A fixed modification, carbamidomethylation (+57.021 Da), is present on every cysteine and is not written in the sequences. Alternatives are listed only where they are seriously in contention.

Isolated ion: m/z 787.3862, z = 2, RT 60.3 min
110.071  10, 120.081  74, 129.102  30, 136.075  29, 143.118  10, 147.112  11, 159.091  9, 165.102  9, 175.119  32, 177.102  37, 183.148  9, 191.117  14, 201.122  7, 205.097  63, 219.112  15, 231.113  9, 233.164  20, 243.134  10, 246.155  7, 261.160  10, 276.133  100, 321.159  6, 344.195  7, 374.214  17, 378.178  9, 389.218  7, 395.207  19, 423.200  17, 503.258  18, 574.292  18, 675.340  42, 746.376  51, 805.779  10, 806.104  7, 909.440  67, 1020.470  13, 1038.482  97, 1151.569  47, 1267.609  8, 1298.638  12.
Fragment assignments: 175.12: y1+ | 246.16: y2+ | 374.21: y3+ | 503.26: y4+ | 574.29: y5+ | 675.34: y6+ | 746.38: y7+ | 909.44: y8+ | 1038.48: y9+ | 1151.57: y10+ | 1298.64: y11+ | 205.10: b2+ | 276.13: b3+ | 423.20: b4+ | 1020.47: y9-H2O+ | 177.10: a2+ | 395.21: a4+ | 191.12: internal-FA-CO | 219.11: internal-FA | 233.16: internal-FI-CO | 243.13: internal-IE | 261.16: internal-FI | 120.08: F immonium | 136.08: Y immonium
Candidates:
* GFAFIEYATAEQAR (0.99)
Formula: C72H104N18O22
Mass error: +0.4 ppm
Intensity explained: 84%
Protein match: RRM domain-containing protein (PTTT1_LOCUS10935, A0A8J9X2J0)
Position in protein: 60-73
Organism: Phaeodactylum tricornutum
Order not fixed by the main ion series: G1-F2

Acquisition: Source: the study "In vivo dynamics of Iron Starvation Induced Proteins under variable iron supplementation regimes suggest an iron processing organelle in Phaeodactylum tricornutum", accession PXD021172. The sample was taken from Phaeodactylum tricornutum. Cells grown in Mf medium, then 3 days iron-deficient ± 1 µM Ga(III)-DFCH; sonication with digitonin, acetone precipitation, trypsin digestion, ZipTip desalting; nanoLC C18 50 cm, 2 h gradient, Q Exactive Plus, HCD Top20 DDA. Sample conditions: material: cells. The peptides come from proteins digested with trypsin. Instrument for these spectra: Q Exactive Plus.